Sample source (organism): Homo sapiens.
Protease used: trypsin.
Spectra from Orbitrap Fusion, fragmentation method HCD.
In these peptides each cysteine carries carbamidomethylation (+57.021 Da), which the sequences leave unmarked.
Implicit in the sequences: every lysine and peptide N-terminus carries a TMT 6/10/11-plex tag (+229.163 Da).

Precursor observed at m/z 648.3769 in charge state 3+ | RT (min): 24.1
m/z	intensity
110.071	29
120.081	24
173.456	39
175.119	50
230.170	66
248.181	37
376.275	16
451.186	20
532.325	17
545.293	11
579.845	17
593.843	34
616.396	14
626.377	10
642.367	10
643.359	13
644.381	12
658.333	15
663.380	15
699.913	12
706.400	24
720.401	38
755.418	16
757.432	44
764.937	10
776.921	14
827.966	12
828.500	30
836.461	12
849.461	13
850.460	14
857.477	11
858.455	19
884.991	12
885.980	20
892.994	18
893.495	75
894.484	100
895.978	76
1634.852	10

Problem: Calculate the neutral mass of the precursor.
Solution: That works out to 1942.109 Da: (m/z − 1.00728) × 3.

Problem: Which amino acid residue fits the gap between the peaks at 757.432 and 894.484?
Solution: Gap of 137.052 observed, consistent with residue mass 137.059 for histidine (H).

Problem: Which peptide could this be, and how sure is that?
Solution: WEFKHPQPFLR
Probability: 99%
Next best: none found

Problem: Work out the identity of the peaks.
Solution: y(1) 175.119 | y(4) 532.325 | y(6) 757.432 | y(7) 894.484 | y(8)++ 626.377 | y(9)++ 699.913 | b(2) 545.293 | b(5)++ 593.843 | b(6)++ 642.367 | b(7)++ 706.400 | b(10)++ 884.991 | y(5)-NH3 643.359 | y(10)-H2O++ 755.418 | imm(H) 110.071 | imm(F) 120.081 | tag ion 230.170

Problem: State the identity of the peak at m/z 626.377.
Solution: The peak at m/z 626.377 is the ion y(8)++, which here means the last 8 residues (KHPQPFLR), charge 2+.

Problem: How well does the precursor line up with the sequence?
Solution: +5.4 ppm, based on a calculated m/z of 648.3734.

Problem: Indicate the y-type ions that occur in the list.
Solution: y1, y4, y6, y7, y8 and y9.

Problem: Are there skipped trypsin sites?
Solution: 1 in total, after K4.